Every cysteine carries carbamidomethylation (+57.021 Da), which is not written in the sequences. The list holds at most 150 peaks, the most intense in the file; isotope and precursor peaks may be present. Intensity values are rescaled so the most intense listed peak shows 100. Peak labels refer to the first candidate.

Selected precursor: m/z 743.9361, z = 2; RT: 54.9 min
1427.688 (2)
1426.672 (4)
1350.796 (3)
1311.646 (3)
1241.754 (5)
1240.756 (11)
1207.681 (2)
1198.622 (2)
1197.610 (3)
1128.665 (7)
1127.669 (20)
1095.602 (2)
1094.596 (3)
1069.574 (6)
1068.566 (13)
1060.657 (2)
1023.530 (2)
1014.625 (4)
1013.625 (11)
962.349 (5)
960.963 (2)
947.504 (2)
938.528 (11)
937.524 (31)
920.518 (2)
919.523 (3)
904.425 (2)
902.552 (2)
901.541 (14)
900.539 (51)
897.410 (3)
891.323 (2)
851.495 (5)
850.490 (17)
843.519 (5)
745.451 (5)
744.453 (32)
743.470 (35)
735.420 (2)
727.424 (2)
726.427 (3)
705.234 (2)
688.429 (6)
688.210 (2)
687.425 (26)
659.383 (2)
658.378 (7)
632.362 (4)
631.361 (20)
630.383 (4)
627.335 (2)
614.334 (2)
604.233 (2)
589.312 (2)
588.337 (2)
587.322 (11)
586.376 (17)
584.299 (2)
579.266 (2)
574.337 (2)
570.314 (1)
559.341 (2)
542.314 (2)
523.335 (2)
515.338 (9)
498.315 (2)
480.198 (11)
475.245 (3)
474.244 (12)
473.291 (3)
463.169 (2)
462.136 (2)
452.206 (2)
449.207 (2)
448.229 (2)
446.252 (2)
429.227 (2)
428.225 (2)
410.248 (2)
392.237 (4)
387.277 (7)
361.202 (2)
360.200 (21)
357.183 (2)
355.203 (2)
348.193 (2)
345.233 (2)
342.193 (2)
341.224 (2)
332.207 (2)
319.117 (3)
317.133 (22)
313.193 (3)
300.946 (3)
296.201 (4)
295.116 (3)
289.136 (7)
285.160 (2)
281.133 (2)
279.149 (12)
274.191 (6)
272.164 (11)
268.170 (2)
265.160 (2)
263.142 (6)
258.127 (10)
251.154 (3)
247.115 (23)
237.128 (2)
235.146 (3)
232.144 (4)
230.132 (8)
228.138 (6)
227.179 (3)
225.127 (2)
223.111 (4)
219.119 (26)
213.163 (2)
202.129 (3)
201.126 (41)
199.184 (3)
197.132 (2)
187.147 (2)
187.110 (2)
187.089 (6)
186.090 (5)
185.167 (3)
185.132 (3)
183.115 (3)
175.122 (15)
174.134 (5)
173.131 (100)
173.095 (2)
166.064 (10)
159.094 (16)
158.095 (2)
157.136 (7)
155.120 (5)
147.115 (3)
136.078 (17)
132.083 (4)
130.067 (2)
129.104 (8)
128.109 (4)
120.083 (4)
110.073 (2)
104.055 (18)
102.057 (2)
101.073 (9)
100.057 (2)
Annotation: 175.122 = y1, 232.144 = y2, 345.233 = y3, 473.291 = y5, 574.337 = y6, 631.361 = y7, 843.519 = y9, 900.539 = y10, 1013.625 = y11, 1127.669 = y12, 1240.756 = y13, 247.115 = b2, 360.200 = b3, 474.244 = b4, 158.095 = y1-NH3, 614.334 = y7-NH3, 498.315 = y11-H2O^2, 183.115 = b2-CH4SO, 296.201 = b3-CH4SO, 342.193 = b3-H2O, 410.248 = b4-CH4SO, 523.335 = b5-CH4SO, 219.119 = a2, 332.207 = a3, 446.252 = a4, 735.420 = p-NH3^2, 272.164 = internal IGT, 285.160 = internal NIG, 341.224 = internal LNI, 104.055 = imm. M, 361.202 = b3+i, 475.245 = b4+i, 632.362 = y7+i, 901.541 = y10+i, 902.552 = y10+2i, 1014.625 = y11+i, 1128.665 = y12+i, 1241.754 = y13+i
Possible peptides: {"M(ox)VLNIGVIGTGAIGR": "confident"}
Formula: C64H115N19O19S
Calculated monoisotopic mass: 1485.8337 Da
Cleavages seen: 11 of 14
Source protein: Inositol 2-dehydrogenase/D-chiro-inositol 3-dehydrogenase (iolG, A0A2X0QQ73)
Organism: Brochothrix thermosphacta
Measured neutral mass: 1485.858 Da

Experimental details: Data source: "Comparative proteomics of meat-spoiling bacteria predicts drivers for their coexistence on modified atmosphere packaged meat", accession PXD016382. Sample conditions: material: bacterial cells; medium: meat simulation medium; time: exponential growth phase. Peptides were produced with trypsin as the protease. Setup: Q Exactive HF-X, HCD.